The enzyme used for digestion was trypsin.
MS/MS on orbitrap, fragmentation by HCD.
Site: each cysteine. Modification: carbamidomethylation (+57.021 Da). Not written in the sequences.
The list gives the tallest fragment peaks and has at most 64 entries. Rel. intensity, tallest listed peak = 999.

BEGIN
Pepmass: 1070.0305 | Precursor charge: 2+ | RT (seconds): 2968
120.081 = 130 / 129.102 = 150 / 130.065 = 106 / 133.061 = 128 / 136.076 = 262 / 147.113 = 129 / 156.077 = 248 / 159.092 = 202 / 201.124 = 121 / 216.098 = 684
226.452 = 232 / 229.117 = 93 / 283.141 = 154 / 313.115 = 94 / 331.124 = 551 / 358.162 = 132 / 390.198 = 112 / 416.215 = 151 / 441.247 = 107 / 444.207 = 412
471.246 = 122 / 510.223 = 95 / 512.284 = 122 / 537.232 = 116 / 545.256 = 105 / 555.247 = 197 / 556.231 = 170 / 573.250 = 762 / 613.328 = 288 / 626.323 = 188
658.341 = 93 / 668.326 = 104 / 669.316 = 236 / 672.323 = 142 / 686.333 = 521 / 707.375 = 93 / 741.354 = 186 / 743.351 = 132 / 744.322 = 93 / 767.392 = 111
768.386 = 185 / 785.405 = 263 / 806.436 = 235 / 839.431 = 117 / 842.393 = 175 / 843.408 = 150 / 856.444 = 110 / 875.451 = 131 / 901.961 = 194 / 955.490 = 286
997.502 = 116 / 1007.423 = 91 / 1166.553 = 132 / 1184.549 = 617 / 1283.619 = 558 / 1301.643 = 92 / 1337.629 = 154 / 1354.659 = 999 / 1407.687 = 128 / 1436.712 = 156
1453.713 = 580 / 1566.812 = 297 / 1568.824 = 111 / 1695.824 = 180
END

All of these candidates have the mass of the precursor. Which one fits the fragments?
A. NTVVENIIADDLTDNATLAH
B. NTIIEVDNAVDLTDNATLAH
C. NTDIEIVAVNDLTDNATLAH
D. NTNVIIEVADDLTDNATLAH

C fits best.

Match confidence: 0.99
Peaks accounted for: y_1 = 156.077, y_4 = 441.247, y_5 = 512.284, y_6 = 626.323, y_7 = 741.354, y_8 = 842.393, y_9 = 955.490, y_11 = 1184.549, y_12 = 1283.619, y_13 = 1354.659, y_14 = 1453.713, y_15 = 1566.812, y_16 = 1695.824, b_2 = 216.098, b_3 = 331.124, b_4 = 444.207, b_5 = 573.250, b_6 = 686.333, b_7 = 785.405, b_8 = 856.444, y_13-17 = 1337.629, y_14-17 = 1436.712, b_3-18 = 313.115, b_5-18 = 555.247, b_5-17 = 556.231, b_6-18 = 668.326, b_6-17 = 669.316, b_7-18 = 767.392, b_7-17 = 768.386, b_8-17 = 839.431, b_11-18 = 1166.553, a_4 = 416.215, a_5 = 545.256, a_6 = 658.341, internal DI-28 = 201.124, internal DI = 229.117, internal DIE = 358.162, internal DIEI = 471.246